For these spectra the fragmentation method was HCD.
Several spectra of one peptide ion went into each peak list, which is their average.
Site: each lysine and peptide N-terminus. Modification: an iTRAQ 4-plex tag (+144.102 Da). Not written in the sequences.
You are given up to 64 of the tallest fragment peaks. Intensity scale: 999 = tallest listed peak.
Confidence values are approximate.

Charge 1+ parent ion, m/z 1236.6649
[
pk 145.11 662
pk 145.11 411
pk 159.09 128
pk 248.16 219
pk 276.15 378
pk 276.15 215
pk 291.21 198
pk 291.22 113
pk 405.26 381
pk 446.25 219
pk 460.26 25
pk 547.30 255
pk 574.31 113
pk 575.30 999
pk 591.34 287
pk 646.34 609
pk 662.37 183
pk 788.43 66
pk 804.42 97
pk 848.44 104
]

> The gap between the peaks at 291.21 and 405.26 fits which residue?
The two peaks differ by 114.05; this matches asparagine (N), residue mass 114.04.

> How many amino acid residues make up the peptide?
Peptide length = 8 residues.

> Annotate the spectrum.
575.30 [b4], 145.11 [whole tag], 646.34 [b5], 405.26 [y2], 276.15 [b1], 591.34 [y3], 547.30 [a4], 248.16 [a1], 446.25 [b3], 291.21 [y1], 662.37 [y4], 159.09 [imm(W)], 848.44 [y6]

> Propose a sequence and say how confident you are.
MIGEAWNK (firm, 99%)

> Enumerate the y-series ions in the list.
y1, y2, y3, y4 and y6.

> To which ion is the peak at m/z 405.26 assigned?
The identity of the m/z 405.26 peak is y2: the last 2 residues (NK), charge 1+.

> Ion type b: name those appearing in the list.
b1, b3, b4 and b5.